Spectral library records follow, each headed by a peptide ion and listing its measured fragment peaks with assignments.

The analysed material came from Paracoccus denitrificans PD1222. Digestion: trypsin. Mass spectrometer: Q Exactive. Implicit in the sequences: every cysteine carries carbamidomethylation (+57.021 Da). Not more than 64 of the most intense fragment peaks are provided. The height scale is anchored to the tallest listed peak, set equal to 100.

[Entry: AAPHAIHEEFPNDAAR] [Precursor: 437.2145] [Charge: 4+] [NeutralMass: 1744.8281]
mz	int	Annotation
121.085	11.4
129.103	18.9
130.087	12.1
133.043	11.2
136.076	14.6
143.082	20.1	b2
147.113	14.7
158.093	17.8	y1-NH3
166.061	8.1
167.082	5.3
175.119	73.7	y1
187.108	5.4
187.144	31.3
212.103	20.8	internal PN
215.140	5.6
219.150	18.2
229.130	15.2	y2-NH3
235.120	22.9	internal PH
246.156	100.0	y2
278.653	6.0
304.643	6.7
310.103	27.1
313.648	5.0	y6-NH3 2+
317.193	48.8	y3
327.131	8.6	internal PND
330.185	67.7
335.692	5.5
343.174	17.6
349.691	6.4	b7 2+
352.198	10.4
359.172	7.0	internal FPN
359.241	12.1
386.728	5.3
393.698	12.5
407.696	61.7
414.211	20.1	b8 2+
432.220	48.6	y4
464.736	7.7
467.234	16.1
478.734	55.0	b9 2+
481.231	25.0
493.246	5.5
501.242	6.7
511.224	10.8
522.304	37.0
529.239	14.2	y5-NH3
529.312	5.9
538.271	17.9
546.260	12.0	y5
552.269	27.4	b10 2+
562.266	6.8
580.272	6.6
587.332	15.3
608.278	15.3
613.389	10.6
617.330	7.6
626.271	16.1
643.317	6.7	y6
659.362	28.4
698.374	5.3	b7
726.472	8.1
814.387	11.9
956.453	9.8	b9
962.456	5.3
END
Chance of being right: 99%

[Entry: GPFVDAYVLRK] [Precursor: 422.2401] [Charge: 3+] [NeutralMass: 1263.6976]
mz	int	Annotation
102.056	3.9
110.072	34.4
120.081	84.9	imm(F)
127.087	100.0	a2
129.103	19.5	y1-H2O
136.076	75.0	imm(Y)
143.119	5.7
147.113	14.0	y1
155.082	43.7	b2
156.102	4.1
159.077	3.9
171.113	7.9
175.119	26.4
183.113	6.3
185.166	21.8
201.124	77.3
215.103	4.6	internal VD
217.134	14.9
219.150	52.7	internal FV-CO
239.116	4.0
247.144	12.8	internal FV
274.188	5.5
288.203	15.4
302.150	4.8	b3
362.172	8.3	internal FVD
366.706	20.3
375.238	4.5	y6 2+
386.201	5.7
387.273	5.4
416.299	36.3	y3
439.842	16.3
482.286	7.9	y8 2+
506.310	14.2
515.367	32.0	y4
516.296	13.6
530.262	5.9	internal PFVDA
555.818	4.7	y9 2+
631.321	18.3
633.332	4.9
635.350	6.8
678.429	15.1	y5
732.408	6.7
749.468	20.6	y6
770.390	4.7
864.496	45.6	y7
963.557	6.8	y8
END
Chance of being right: 99%

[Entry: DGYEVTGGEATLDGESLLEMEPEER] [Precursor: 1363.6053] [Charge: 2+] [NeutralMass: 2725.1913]
mz	int	Annotation
226.932	7.2
239.654	6.7
293.115	6.9	internal YE
304.162	14.2	y2
336.120	24.4	b3
465.163	29.4	b4
530.258	100.0	y4
659.298	34.9	y5
790.339	35.4	y6
908.362	9.5	b9
919.386	35.4	y7
1032.471	26.2	y8
1232.589	15.1	y10
1233.585	26.1
1418.641	30.8	y12
1419.646	34.9	y12 iso1
1533.672	12.2	y13
1534.671	40.2
1647.766	31.2
1747.803	12.9	y15
1748.810	25.6	y15 iso1
1818.851	11.2	y16
1819.846	13.6	y16 iso1
2005.935	10.7
2062.924	30.1
2163.949	24.2
END
Chance of being right: 99%

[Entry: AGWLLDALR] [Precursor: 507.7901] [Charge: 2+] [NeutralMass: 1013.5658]
mz	int	Annotation
72.082	11.4
84.082	2.8
86.097	48.6	imm(L/I)
101.072	3.5	a2
110.072	3.0
120.081	14.7
129.103	3.8
130.065	3.7
159.079	4.0
159.092	100.0	imm(W)
159.104	4.0
160.805	3.3
169.134	5.7
175.119	19.1	y1
187.087	20.5
216.114	3.1	internal GW-CO
227.795	3.4
244.109	18.8	internal GW
262.119	3.8
272.176	10.4
288.203	3.1	y2
300.168	3.8
315.145	26.5	b3
359.240	17.2	y3
366.848	9.1
400.233	3.3
400.637	2.9
419.733	2.9
474.269	29.9	y4
587.351	49.3	y5
700.436	43.9	y6
886.498	3.4
END
Chance of being right: 99%